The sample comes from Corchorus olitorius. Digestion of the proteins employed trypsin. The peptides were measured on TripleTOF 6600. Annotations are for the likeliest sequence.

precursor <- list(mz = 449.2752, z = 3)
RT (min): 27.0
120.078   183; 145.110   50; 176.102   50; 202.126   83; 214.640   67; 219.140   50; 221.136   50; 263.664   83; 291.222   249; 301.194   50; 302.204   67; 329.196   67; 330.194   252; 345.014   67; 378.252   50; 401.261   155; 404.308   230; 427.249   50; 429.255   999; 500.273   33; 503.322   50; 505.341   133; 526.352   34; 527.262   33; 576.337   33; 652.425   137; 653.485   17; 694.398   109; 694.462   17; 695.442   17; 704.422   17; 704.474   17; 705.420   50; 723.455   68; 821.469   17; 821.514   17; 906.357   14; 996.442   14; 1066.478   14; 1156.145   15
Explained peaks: 505.341: y(3) +TLK(+144.10), 652.425: y(4) +F, 723.455: y(5) +A, 330.194: b(2) +(+144.10)-GQ, 429.255: b(3) +V, 694.398: b(6) +PPA, 401.261: a(3), 120.078: imm F, 145.110: intact tag
Best match: (+144.10)-GQVPPAFTLK(+144.10) [98%]
Chemical formula: C58[13C]6H104N14[15N]2O15 | Calculated mass: 1344.8009 Da | Error: +2.1 ppm | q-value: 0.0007 | From protein: Peroxiredoxin Q, chloroplastic (COLO4_21219, A0A1R3IUW5) | Protein positions: 73-82 | Precursor neutral mass: 1344.804 Da